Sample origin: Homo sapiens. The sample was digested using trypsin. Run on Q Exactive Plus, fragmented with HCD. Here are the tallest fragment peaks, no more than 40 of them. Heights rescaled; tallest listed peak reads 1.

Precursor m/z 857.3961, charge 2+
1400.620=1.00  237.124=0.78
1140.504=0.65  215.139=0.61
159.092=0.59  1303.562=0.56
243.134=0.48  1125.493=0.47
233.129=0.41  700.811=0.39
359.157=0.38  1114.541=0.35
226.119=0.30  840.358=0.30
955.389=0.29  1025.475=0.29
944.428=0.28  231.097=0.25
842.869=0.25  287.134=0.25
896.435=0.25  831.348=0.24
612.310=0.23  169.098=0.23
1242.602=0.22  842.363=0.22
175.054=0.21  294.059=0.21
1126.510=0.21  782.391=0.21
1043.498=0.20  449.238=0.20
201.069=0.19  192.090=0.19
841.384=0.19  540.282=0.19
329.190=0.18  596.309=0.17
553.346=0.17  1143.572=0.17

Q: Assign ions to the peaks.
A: {"449.24": "y3", "596.31": "y4", "782.39": "y5", "896.44": "y6", "1025.48": "y7", "1140.50": "y8", "1303.56": "y9", "1400.62": "y10", "700.81": "y10 2+", "243.13": "b2", "215.14": "a2", "169.10": "internal AP", "159.09": "immonium W"}

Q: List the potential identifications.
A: ELAPYDENWFYTR[Label:13C(6)15N(4)]
Confidence: confident
Could also be: none found